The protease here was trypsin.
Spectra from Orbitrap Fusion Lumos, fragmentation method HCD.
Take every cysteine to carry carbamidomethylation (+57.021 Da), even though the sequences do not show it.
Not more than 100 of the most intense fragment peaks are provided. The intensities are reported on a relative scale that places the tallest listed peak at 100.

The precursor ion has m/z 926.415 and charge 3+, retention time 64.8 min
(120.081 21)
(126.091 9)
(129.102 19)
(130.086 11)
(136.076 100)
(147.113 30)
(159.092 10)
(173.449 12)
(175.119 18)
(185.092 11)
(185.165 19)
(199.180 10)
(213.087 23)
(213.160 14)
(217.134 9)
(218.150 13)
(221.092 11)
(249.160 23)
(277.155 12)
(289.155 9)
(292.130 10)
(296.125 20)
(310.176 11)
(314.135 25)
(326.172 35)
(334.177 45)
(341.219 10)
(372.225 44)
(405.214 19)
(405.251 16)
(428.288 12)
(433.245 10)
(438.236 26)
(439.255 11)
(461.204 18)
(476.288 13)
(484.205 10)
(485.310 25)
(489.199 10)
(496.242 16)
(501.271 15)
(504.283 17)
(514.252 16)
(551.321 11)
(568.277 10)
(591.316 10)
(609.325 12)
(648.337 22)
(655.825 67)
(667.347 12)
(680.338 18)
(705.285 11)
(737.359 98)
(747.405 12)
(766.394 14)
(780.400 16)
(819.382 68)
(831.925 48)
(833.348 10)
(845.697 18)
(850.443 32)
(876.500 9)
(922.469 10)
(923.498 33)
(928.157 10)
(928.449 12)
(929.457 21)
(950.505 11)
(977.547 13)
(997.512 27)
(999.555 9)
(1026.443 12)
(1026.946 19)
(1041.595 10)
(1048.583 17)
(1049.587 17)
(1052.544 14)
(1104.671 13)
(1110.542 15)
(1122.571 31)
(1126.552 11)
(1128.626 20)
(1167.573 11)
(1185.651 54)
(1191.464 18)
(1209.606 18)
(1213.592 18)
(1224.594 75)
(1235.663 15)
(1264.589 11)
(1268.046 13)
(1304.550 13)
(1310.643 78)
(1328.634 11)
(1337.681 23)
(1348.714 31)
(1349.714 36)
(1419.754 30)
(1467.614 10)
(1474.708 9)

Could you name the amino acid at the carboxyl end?
K, lysine.

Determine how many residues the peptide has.
It contains 25 residues.

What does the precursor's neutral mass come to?
Taking the proton mass 1.00728 off the m/z and then multiplying by 3 gives 2776.223 Da.

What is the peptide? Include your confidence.
SSMQEAAQNDELYPSEFLGGQNAYK (prob. 99%)

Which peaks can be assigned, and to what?
120.081 = immonium F | 129.102 = y_1-18 | 130.086 = y_1-17 | 136.076 = immonium Y | 147.113 = y_1 | 296.125 = int PSE-18 | 310.176 = y_2 | 314.135 = int PSE | 461.204 = int PSEF | 655.825 = y_12^2 | 680.338 = y_6 | 705.285 = b_7 | 737.359 = y_7 | 833.348 = b_8 | 850.443 = y_8 | 997.512 = y_9 | 1126.552 = y_10 | 1191.464 = b_11 | 1213.592 = y_11 | 1304.550 = b_12 | 1310.643 = y_12 | 1467.614 = b_13
Another precursor seems to contribute: STPDLIGDEPFQIYQK [z=2] - 438.236 = y_3 | 514.252 = b_5 | 551.321 = y_4 | 923.498 = y_7 | 1052.544 = y_8 | 1167.573 = y_9 | 1224.594 = y_10 | 1337.681 = y_11